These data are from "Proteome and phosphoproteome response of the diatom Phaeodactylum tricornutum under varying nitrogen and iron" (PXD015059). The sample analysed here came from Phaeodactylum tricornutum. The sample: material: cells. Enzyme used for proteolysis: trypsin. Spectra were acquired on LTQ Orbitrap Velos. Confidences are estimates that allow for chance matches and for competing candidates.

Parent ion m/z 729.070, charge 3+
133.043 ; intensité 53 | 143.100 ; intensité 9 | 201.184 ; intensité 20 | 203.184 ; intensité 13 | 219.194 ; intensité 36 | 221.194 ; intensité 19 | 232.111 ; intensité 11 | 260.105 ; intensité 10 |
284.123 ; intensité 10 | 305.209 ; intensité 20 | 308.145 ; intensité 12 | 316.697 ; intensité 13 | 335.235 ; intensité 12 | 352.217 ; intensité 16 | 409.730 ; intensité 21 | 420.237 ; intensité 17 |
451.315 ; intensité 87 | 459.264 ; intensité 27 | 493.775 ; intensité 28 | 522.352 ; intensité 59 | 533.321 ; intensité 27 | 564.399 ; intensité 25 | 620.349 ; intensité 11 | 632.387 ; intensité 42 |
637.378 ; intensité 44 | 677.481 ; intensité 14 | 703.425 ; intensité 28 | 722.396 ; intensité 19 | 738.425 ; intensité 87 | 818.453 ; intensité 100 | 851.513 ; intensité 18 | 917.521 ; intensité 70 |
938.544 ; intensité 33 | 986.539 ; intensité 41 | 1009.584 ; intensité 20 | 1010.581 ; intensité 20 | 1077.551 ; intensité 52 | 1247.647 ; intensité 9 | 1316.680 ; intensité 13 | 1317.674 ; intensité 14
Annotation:
  818.453 b5+
  738.425 y4+
  451.315 y1+
  917.521 b6+
  522.352 y2+
  133.043 Imm-C(cam)
  1077.551 b7+
  637.378 y3+
  632.387 b3+
  938.544 y6+
  703.425 b4+
  533.321 b2+
  1010.581 y7+ isotope
  1009.584 y7+
  305.209 tag ion
  851.513 y5+
  420.237 b1+
  1317.674 b10-H2O+ isotope
  1316.680 b10-H2O+
  620.349 y3-NH3+
  232.111 VC[+57.0215]-CO internal
  260.105 VC[+57.0215] internal
  1247.647 b9+
Candidates, best first: {"[+304.2054]-DLVADVC[+57.0215]VASLTDAK[+304.2054]": 0.99}
Modified residues: an iTRAQ 8-plex tag on the N-terminus, carbamidomethylation on C7 and an iTRAQ 8-plex tag on K15
Theoretical neutral mass: 2184.1921 Da
Bonds covered: 14 of 14
Protein match: NAD(P)-binding domain-containing protein (PHATRDRAFT_10747, B7FUD8)
Taxon: Phaeodactylum tricornutum
Order not fixed by the main ion series: none